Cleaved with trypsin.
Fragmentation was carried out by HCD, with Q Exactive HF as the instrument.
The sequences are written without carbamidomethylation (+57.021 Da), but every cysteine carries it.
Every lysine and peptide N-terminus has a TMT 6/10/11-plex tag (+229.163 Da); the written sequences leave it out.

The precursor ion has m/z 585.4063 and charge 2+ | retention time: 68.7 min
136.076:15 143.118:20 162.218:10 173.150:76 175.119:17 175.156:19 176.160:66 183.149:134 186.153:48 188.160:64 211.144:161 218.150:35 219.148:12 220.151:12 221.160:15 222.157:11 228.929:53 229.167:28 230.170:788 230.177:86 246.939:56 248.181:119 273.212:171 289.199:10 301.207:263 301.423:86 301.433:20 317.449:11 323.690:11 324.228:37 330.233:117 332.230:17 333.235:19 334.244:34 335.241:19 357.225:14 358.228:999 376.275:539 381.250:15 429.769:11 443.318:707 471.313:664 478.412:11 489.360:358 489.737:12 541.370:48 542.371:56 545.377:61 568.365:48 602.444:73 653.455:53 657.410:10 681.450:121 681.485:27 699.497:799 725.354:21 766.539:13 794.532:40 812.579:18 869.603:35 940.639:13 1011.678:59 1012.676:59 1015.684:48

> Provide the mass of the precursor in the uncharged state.
Computed: 1168.798 Da. Method: (m/z − 1.00728) × 2.

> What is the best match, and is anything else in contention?
AGIPIIK, probability 0.99

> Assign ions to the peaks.
b2 = 358.228, y4 = 699.497, intact tag = 230.170, a3 = 443.318, b3 = 471.313, y1 = 376.275, y2 = 489.360, b1 = 301.207, a1 = 273.212, internal-IP = 211.144, internal-IP-CO = 183.149, b5 = 681.450, a2 = 330.233, y3 = 602.444, a5 = 653.455, b4 = 568.365, b6 = 794.532, internal-IPI = 324.228, y6 = 869.603, y4-H2O = 681.485, y5 = 812.579, internal-GIPI = 381.250, a6 = 766.539

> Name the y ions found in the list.
y1, y2, y3, y4, y5 and y6.